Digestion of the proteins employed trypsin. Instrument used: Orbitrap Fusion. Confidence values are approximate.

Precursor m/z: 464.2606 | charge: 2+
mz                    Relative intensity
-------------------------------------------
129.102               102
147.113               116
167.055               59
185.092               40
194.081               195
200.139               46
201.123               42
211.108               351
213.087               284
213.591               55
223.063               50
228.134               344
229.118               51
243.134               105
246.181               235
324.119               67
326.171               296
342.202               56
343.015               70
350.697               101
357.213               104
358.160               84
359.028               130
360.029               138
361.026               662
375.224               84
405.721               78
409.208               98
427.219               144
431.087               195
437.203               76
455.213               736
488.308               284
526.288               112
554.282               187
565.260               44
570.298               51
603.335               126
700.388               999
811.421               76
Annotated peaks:
147.113 y(1) +K
246.181 y(2) +V
375.224 y(3) +E
488.308 y(4) +L
603.335 y(5) +D
700.388 y(6) +P
350.697 y(6)++
228.134 b(2) +VQ
129.102 y(1)-H2O
357.213 y(3)-H2O
811.421 y(7)-NH3
405.721 y(7)-H2O++
211.108 b(2)-NH3
200.139 a(2)
185.092 internal-PD-CO
201.123 internal-DL-CO
213.087 internal-PD
229.118 internal-DL
243.134 internal-LE
326.171 internal-PDL
342.202 internal-LEV
358.160 internal-DLE
455.213 internal-PDLE
554.282 internal-PDLEV
Putative IDs: {"VQPDLEVK": "high"}
PTMs: none; Monoisotopic mass: 926.5073 Da; Mass error: -0.7 ppm; Share of listed intensity explained: 70%; Residues whose order the peaks leave open: V1-Q2